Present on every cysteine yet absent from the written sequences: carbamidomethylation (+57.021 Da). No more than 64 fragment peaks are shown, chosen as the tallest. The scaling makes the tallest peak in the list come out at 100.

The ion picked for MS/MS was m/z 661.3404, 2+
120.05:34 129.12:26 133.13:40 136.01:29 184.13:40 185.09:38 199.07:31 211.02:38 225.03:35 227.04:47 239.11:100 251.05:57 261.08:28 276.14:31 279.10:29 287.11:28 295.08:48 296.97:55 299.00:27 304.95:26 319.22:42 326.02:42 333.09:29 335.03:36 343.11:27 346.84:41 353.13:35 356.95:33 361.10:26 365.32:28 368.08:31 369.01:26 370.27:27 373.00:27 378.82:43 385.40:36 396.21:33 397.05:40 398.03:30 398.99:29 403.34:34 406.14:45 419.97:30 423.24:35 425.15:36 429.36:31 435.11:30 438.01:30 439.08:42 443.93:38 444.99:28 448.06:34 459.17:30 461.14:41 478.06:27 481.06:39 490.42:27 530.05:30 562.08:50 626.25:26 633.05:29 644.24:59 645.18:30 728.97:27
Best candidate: no confident match
Observed mass: 1320.666 Da

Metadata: The study's record names Vibrio cholerae O1 biovar El Tor str. N16961 and Vibrio phage ICP1_2006_E. Sample conditions: strain: ICP1_2006_Dha_E deltaCRISPR deltacas2-3; material: purified ICP1 virions; genotype: PLE-negative host; treatment: infection with ICP1_2006_Dha_E deltaCRISPR deltacas2-3 at MOI 2.5. The digesting enzyme was trypsin. Tandem mass spectra were obtained on Orbitrap Fusion Lumos by means of HCD fragmentation. Expect fragment mass errors of up to 0.5 m/z.